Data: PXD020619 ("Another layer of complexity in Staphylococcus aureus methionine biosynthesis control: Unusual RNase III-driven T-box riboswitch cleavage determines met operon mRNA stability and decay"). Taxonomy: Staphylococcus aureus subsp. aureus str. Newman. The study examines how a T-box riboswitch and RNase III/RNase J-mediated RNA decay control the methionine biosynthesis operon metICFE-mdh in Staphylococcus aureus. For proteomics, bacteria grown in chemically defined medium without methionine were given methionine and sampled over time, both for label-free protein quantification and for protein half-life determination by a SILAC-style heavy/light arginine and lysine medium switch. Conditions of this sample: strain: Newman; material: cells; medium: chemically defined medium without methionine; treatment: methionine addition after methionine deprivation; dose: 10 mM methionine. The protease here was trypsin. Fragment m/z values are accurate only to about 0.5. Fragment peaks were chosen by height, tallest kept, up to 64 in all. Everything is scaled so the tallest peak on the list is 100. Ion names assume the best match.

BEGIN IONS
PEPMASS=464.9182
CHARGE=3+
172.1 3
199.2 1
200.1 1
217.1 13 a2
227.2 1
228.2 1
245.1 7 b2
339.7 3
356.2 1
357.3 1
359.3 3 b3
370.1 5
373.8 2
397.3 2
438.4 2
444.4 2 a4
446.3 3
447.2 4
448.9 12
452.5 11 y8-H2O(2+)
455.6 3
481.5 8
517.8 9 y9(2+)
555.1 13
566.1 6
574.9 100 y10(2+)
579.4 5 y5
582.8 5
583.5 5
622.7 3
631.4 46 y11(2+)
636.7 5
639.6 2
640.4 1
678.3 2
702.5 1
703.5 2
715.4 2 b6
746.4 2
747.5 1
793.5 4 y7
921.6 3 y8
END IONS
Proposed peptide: MLNIQDVSHLSK[Label:13C(6)15N(2)] [0.99]
Matched intensity: 67% | Bonds covered: 7 of 11 | Protein match: Uncharacterized protein (NWMN_0777, A0A0H3K6W8) | Neutral mass: 1391.733 Da | Order not fixed by the main ion series: S8-K12